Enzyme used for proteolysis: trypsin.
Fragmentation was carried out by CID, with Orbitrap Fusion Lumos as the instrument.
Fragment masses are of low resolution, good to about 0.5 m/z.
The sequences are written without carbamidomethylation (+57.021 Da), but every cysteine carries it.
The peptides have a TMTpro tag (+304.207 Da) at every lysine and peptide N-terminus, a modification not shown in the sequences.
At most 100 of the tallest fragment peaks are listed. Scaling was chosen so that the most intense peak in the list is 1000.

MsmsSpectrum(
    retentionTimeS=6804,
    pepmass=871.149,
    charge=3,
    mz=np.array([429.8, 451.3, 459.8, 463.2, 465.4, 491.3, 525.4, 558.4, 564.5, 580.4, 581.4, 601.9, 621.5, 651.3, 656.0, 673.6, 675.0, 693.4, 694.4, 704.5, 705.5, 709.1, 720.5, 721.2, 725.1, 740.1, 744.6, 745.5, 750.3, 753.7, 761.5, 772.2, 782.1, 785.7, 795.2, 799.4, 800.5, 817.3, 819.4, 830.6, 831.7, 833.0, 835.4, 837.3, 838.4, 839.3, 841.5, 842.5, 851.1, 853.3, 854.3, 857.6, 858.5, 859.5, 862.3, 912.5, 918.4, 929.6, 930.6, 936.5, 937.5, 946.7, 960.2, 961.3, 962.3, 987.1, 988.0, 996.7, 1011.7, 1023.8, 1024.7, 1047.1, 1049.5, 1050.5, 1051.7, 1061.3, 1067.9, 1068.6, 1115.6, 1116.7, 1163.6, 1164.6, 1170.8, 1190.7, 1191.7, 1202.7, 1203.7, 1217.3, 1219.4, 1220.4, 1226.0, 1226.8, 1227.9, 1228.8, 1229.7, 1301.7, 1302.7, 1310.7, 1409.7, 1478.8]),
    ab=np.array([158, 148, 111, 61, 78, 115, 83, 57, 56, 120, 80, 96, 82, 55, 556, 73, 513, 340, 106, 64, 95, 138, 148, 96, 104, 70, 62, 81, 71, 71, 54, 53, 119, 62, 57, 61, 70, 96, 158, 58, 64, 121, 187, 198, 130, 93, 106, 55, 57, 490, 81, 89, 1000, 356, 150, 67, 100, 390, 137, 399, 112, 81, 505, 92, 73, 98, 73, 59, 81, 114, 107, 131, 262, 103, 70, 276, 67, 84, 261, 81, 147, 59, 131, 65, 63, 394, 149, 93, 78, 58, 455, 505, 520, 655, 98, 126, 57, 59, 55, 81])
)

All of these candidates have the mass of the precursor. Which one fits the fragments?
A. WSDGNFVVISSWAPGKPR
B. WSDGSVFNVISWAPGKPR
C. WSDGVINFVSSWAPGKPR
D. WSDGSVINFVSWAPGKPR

The peptide is WSDGSVINFVSWAPGKPR (D). In terms of matched b and y ions, the counts are 19 for A, 21 for B, 19 for C and 27 for D.

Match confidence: 99%
Fragment matches:
429.8  y5^2
463.2  a1
465.4  y6^2
491.3  b1
558.4  y7^2
601.9  y8^2
651.3  y9^2
656.0  b9^2
693.4  b3
694.4  b3 isotope
704.5  y3
705.5  b10^2
725.1  y10^2
744.6  y4-NH3
750.3  b4
761.5  y4
782.1  y11^2
819.4  b5-H2O
833.0  b12-H2O^2
837.3  b5
838.4  b5 isotope
841.5  y5-NH3
842.5  y5-NH3 isotope
858.5  y5
859.5  y5 isotope
918.4  b6-H2O
929.6  y6
930.6  y6 isotope
936.5  b6
937.5  b6 isotope
960.2  y15^2
1049.5  b7
1050.5  b7 isotope
1061.3  y17^2
1115.6  y7
1116.7  y7 isotope
1163.6  b8
1164.6  b8 isotope
1170.8  b16^2
1202.7  y8
1203.7  y8 isotope
1219.4  b17^2
1301.7  y9
1302.7  y9 isotope
1310.7  b9
1409.7  b10
1478.8  b11-H2O